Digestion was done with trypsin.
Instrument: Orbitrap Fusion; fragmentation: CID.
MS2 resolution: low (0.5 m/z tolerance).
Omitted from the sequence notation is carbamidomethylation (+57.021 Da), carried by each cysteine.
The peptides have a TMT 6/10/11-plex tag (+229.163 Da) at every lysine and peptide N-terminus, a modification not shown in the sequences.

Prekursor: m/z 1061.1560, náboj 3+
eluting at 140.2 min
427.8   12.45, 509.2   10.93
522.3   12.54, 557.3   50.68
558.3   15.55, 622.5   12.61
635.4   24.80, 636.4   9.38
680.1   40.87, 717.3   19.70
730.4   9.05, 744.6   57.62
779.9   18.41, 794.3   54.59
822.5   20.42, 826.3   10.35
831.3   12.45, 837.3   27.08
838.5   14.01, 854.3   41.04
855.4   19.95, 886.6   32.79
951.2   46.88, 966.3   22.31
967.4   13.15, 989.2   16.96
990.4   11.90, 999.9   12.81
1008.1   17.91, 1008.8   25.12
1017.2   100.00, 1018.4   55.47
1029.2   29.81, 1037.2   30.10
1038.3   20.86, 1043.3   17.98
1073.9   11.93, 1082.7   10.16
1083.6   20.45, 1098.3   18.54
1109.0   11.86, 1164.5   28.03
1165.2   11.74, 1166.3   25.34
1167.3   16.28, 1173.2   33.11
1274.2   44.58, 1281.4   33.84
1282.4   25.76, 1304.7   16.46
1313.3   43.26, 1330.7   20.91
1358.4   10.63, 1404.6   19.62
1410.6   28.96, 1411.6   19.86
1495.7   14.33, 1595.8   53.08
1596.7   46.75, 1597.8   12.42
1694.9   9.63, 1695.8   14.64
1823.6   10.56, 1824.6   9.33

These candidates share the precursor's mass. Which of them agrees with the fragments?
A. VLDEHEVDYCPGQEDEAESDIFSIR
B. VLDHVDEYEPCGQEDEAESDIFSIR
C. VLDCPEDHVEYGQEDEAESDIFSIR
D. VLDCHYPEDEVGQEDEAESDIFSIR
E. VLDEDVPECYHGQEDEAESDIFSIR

Best fit: D

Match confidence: 99%
Peak identities: 1017.2 -> b6+ | 744.6 -> b10++ | 1018.4 -> b6+ M+1 | 794.3 -> b11++ | 1595.8 -> y14+ | 557.3 -> b3+ | 951.2 -> b14++ | 1596.7 -> y14+ M+1 | 1274.2 -> b20++ | 1313.3 -> y22++ | 854.3 -> b5+ | 680.1 -> b9++ | 1281.4 -> y11+ | 1173.2 -> b18++ | 886.6 -> b13++ | 1037.2 -> y9+ | 1410.6 -> y12+ | 837.3 -> y7+ | 1282.4 -> y11+ M+1 | 1166.3 -> y10+ | 1008.8 -> b15++ | 635.4 -> y5+ | 966.3 -> y8+ | 1330.7 -> b21++ | 1038.3 -> y9+ M+1 | 822.5 -> b12++ or y21+++ | 855.4 -> b5+ M+1 | 1411.6 -> y12+ M+1 | 717.3 -> b4+ | 1404.6 -> b22++ | 1167.3 -> y10+ M+1 | 558.3 -> b3+ M+1 | 967.4 -> y8+ M+1 | 622.5 -> b8++ | 522.3 -> y4+ | 427.8 -> b5++ | 1073.9 -> y19-H2O++ | 1109.0 -> b17++ | 509.2 -> b6++ | 1358.4 -> b9+ | 1823.6 -> y16+ | 826.3 -> a5+ | 1082.7 -> y19++ | 1694.9 -> y15+ | 636.4 -> y5+ M+1 | 1824.6 -> y16+ M+1